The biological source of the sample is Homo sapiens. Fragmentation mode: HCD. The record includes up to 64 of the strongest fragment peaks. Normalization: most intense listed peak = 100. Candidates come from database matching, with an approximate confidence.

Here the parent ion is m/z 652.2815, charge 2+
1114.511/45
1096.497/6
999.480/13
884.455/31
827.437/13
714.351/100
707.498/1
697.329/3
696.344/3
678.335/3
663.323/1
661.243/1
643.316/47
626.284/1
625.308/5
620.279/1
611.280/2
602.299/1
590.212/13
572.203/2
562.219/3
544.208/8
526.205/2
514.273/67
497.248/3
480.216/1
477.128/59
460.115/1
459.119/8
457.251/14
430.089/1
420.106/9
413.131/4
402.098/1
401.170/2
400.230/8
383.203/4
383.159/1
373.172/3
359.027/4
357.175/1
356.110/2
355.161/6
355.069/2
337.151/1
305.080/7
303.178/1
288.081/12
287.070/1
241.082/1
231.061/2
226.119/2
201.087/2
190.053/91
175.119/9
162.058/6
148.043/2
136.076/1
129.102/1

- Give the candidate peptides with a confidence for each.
  [+42.0106]-M[+15.9949]DDGLAEGGPQR - 99%

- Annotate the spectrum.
  175.119,y1
303.178,y2
400.230,y3
457.251,y4
514.273,y5
643.316,y6
714.351,y7
827.437,y8
884.455,y9
999.480,y10
1114.511,y11
190.053,b1
305.080,b2
420.106,b3
477.128,b4
590.212,b5
661.243,b6
383.203,y3-NH3
497.248,y5-NH3
625.308,y6-H2O
626.284,y6-NH3
696.344,y7-H2O
697.329,y7-NH3
1096.497,y11-H2O
241.082,b2-CH4SO
287.070,b2-H2O
356.110,b3-CH4SO
402.098,b3-H2O
413.131,b4-CH4SO
459.119,b4-H2O
572.203,b5-H2O
162.058,a1
562.219,a5
620.279,precursor-CH4SO 2+
201.087,int AE
226.119,int PQ
231.061,int DD
288.081,int DDG
357.175,int DGLA

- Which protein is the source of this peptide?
  Protein lin-37 homolog (LIN37, Q96GY3), residues 80 to 91.

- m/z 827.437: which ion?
  m/z 827.437 represents y8, namely the last 8 residues (LAEGGPQR), charge 1+.